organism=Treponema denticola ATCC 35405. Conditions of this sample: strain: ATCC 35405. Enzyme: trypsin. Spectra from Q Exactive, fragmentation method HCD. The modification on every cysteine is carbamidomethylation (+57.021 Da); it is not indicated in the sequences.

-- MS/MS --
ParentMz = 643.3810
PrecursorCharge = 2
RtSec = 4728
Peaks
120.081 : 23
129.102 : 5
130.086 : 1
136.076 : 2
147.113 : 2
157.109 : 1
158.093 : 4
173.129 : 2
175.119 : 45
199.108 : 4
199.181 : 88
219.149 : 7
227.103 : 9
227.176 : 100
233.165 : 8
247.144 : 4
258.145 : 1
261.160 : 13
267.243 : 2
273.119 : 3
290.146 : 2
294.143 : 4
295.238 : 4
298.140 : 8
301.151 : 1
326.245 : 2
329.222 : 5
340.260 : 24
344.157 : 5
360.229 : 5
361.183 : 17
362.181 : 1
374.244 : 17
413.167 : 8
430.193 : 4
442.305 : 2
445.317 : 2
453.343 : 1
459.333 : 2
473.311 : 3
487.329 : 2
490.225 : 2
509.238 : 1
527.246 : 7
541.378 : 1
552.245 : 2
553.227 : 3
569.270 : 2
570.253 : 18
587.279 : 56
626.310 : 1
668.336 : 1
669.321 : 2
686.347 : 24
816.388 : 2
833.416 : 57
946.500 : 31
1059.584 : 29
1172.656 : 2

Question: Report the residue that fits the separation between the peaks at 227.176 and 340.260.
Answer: The gap comes to 113.084. The residue that fits is leucine or isoleucine (L/I), residue mass 113.084.

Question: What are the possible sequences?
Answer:
1. LILLFVPEADR, firm

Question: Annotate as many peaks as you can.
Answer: 227.176: b2, 199.181: a2, 833.416: y7, 587.279: y5, 175.119: y1, 946.500: y8, 1059.584: y9, 686.347: y6, 340.260: b3, 120.081: immonium F, 570.253: y5-NH3, 361.183: y3, 374.244: internal LLF, 261.160: internal LF, 227.103: internal PE, 413.167: internal PEAD, 233.165: internal LF-CO, 298.140: internal PEA, 219.149: internal FV-CO, 360.229: internal LFV, 344.157: y3-NH3, 199.108: internal PE-CO, 158.093: y1-NH3, 294.143: y5++, 247.144: internal FV, 473.311: internal LLFV, 273.119: y2-NH3, 669.321: y6-NH3, 487.329: internal ILLF, 290.146: y2, 569.270: y5-H2O, 490.225: y4, 816.388: y7-NH3, 157.109: y1-H2O, 453.343: b4, 668.336: y6-H2O

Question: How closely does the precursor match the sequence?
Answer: The mass error is +2.5 ppm, as the calculated m/z is 643.3794.